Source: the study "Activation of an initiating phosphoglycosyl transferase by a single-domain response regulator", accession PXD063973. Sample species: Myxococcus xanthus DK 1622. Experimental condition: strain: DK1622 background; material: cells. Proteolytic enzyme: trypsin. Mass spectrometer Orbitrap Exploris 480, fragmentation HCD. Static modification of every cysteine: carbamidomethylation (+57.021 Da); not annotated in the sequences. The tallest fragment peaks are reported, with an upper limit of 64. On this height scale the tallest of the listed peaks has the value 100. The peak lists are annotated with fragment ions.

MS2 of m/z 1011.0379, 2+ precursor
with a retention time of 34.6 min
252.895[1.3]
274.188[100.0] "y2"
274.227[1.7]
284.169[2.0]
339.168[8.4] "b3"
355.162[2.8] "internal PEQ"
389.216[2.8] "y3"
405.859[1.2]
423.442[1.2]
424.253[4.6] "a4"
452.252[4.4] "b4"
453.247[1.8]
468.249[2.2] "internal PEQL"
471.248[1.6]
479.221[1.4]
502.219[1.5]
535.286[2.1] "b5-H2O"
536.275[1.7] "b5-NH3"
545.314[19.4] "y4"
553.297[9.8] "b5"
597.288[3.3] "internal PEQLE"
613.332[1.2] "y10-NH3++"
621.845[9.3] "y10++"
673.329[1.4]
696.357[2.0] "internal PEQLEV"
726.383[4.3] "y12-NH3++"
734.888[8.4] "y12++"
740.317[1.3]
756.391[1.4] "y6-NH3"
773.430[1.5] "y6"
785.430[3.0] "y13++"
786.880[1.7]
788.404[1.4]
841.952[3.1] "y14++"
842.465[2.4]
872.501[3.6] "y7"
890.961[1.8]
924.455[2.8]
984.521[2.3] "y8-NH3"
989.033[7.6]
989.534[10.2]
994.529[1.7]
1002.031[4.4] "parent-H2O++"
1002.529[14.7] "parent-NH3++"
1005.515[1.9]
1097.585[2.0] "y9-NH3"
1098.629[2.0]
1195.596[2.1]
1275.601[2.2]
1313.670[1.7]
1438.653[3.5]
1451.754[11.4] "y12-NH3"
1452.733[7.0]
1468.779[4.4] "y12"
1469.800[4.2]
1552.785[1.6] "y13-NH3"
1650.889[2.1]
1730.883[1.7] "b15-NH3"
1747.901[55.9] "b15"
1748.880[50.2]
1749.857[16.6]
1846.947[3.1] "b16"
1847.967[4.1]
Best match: (-17.03)-QLNLTPEQLEVLDRDVR
Estimated probability: 99%
Formula: C87H145N25O30
Error: +1.2 ppm
Intensity explained: 68%
Precursor neutral mass: 2020.061 Da
Order not fixed by the main ion series: Q1-N3, P6-E7, Q8-E10, L12-D13